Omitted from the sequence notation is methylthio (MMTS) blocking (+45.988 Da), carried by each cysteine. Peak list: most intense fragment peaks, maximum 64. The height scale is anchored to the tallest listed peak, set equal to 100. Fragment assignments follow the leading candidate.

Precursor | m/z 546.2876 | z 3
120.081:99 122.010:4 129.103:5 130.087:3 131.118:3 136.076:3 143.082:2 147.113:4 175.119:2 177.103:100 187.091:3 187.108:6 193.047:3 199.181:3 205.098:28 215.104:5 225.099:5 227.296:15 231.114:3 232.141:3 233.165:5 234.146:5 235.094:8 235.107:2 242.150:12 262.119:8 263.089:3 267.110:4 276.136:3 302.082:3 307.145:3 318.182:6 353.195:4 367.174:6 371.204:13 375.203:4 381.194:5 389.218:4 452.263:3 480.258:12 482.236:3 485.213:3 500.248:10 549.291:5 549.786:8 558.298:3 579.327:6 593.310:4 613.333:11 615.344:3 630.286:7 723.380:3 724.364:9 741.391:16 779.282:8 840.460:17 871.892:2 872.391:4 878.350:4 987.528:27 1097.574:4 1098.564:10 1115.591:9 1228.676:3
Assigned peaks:
- immonium F, 120.081
- y1-H2O, 129.103
- y1-NH3, 130.087
- y1, 147.113
- a2, 177.103
- b2, 205.098
- int. HS, 225.099
- y2, 234.146
- int. IQ, 242.150
- b3, 262.119
- int. EH, 267.110
- int. QF, 276.136
- int. GFI, 318.182
- y3-H2O, 353.195
- y3, 371.204
- int. QFV, 375.203
- int. FIQ, 389.218
- y4-H2O, 482.236
- y4, 500.248
- y9-H2O++, 549.291
- y9-NH3++, 549.786
- y9++, 558.298
- y5, 613.333
- y6-H2O, 723.380
- y6-NH3, 724.364
- y6, 741.391
- y7, 840.460
- y8, 987.528
- y9-H2O, 1097.574
- y9-NH3, 1098.564
- y9, 1115.591
- y10, 1228.676
Suggested sequence: GFGFIQFVQLEHSK
Estimated confidence: confident
Other possibilities: n/a
Modifications: none
Calculated monoisotopic mass: 1635.8409 Da
Mass error: +0.0 ppm
Intensity explained: 75%
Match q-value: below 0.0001
Measured neutral mass: 1635.841 Da
Residues whose order the peaks leave open: G1-F2

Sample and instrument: Species of origin: Arabidopsis thaliana. Protease: trypsin. Acquired on Orbitrap Exploris 480 with HCD.